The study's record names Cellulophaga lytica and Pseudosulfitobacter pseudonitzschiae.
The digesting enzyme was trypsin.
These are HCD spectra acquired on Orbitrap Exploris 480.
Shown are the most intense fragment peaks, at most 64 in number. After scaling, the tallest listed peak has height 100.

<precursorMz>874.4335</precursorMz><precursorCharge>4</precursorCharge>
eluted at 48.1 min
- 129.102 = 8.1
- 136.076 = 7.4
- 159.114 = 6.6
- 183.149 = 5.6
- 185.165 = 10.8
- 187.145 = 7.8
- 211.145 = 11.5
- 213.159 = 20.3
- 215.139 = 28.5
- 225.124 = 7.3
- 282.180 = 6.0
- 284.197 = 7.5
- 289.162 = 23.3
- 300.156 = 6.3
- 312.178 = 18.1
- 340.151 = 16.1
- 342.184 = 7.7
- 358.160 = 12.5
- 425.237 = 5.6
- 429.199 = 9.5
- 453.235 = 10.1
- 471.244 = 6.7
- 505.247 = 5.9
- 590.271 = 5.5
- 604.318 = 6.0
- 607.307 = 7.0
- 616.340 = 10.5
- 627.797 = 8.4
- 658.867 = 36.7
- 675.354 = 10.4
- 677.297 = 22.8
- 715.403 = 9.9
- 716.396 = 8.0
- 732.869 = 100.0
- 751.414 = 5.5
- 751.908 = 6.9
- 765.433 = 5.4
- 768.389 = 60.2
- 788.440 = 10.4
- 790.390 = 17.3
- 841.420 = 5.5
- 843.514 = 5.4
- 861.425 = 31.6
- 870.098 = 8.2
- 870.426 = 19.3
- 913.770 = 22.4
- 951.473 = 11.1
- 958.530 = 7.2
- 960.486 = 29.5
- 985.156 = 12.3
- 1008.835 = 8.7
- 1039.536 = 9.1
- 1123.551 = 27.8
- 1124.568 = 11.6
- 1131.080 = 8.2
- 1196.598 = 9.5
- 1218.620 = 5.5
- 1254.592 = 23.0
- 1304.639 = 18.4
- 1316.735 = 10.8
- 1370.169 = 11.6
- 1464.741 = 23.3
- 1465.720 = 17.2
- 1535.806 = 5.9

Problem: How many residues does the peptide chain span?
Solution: The peptide has 30 residues.

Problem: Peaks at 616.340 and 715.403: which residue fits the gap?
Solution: The gap amounts to 99.063; the matching residue is valine (V) at residue mass 99.068.

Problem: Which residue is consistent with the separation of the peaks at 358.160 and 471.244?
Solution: The observed gap, 113.084, agrees with the residue mass of leucine or isoleucine (L/I), 113.084.

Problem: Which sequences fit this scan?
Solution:
#1 EIDLATIMSEMTDENEIKDPNYVKVIVDNR, probability 99%

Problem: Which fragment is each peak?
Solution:
- 136.076: immonium Y
- 215.139: a2+
- 225.124: b2-H2O+
- 289.162: y2+
- 300.156: y5-NH3++
- 340.151: b3-H2O+
- 358.160: b3+
- 453.235: b4-H2O+
- 471.244: b4+
- 616.340: y5+
- 658.867: y11++
- 715.403: y6+
- 716.396: y12++
- 843.514: y7+
- 870.098: y22+++
- 870.426: y22+++ isotope
- 913.770: y23+++
- 951.473: y24+++
- 958.530: y16++
- 985.156: y25+++
- 1008.835: y26+++
- 1131.080: y19++
- 1196.598: y20++
- 1304.639: y22++
- 1316.735: y11+
- 1370.169: y23++